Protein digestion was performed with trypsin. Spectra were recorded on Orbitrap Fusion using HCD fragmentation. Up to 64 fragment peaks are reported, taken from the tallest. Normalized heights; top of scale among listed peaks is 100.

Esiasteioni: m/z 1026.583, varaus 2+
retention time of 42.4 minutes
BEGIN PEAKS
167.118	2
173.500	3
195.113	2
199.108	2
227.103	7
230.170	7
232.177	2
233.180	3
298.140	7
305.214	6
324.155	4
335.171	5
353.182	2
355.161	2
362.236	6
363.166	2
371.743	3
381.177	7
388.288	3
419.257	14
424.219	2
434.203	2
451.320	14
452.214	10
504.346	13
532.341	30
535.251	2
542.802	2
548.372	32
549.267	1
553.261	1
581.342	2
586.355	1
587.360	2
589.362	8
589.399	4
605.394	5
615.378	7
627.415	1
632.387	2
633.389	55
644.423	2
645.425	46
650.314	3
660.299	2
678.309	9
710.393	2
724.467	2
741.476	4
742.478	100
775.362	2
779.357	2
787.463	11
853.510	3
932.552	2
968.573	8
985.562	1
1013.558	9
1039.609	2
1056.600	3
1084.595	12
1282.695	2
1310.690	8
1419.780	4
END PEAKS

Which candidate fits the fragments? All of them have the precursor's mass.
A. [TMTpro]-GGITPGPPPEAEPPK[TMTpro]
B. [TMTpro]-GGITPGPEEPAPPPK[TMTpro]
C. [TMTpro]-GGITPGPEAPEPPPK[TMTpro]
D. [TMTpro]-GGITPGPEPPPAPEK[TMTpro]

Select C ([TMTpro]-GGITPGPEAPEPPPK[TMTpro]). A count of matched b and y ions gives 10 for A, 14 for B, 16 for C and 10 for D.

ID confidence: confident
Peaks accounted for: 167.118 PP-CO internal, 195.113 PP internal, 199.108 TP internal, 227.103 PE internal, 298.140 PEA internal, 305.214 intact tag, 324.155 PEP internal, 353.182 TPGP internal, 355.161 GPEA internal, 362.236 b1, 381.177 PGPE internal, 419.257 b2, 451.320 y1, 452.214 PGPEA internal, 504.346 a3, 532.341 b3, 548.372 y2, 549.267 PGPEAP internal, 605.394 a4, 615.378 b4-H2O, 627.415 y3-H2O, 633.389 b4, 645.425 y3, 710.393 y11++, 724.467 y4-H2O, 742.478 y4, 787.463 b6, 853.510 y5-H2O, 968.573 y6, 985.562 a8, 1013.558 b8, 1039.609 y7, 1056.600 a9, 1084.595 b9, 1282.695 a11, 1310.690 b11, 1419.780 y11